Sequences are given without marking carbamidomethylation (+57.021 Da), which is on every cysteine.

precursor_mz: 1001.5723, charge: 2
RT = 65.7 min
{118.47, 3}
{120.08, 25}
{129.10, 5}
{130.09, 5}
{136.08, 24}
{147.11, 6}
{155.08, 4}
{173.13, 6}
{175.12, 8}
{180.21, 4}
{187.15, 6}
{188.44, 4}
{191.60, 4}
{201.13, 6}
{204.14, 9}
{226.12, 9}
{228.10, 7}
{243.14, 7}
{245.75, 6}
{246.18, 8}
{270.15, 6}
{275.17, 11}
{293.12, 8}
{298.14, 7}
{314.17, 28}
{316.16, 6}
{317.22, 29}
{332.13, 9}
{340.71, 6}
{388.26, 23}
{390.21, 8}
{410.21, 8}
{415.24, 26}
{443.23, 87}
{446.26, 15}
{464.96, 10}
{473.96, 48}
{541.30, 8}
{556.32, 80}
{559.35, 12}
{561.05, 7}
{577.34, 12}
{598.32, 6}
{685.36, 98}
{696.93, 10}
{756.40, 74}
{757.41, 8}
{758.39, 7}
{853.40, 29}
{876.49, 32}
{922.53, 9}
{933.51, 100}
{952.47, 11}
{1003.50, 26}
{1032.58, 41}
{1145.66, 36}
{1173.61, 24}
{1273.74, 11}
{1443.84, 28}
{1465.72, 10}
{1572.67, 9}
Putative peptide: SLSASLGLQLVGPYDILAGK
Confidence: 0.99
Other candidates: -
Precursor error: +7.7 ppm | Bonds covered: 11 of 19 | Neutral mass: 2001.130 Da | Order not fixed by the main ion series: S1-L2, S3-L6, G7-L8, P13-I16
Assignments: [(933.51, "y9"), (1032.58, "y10"), (1145.66, "y11"), (876.49, "y8"), (1443.84, "y14"), (136.08, "immonium Y"), (388.26, "y4"), (275.17, "y3"), (1273.74, "y12"), (204.14, "y2"), (541.30, "b6-H2O"), (598.32, "b7-H2O"), (147.11, "y1"), (270.15, "b3-H2O"), (173.13, "a2"), (201.13, "b2"), (129.10, "y1-H2O"), (130.09, "y1-NH3")]

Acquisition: Source species: Homo sapiens. The method of fragmentation was HCD.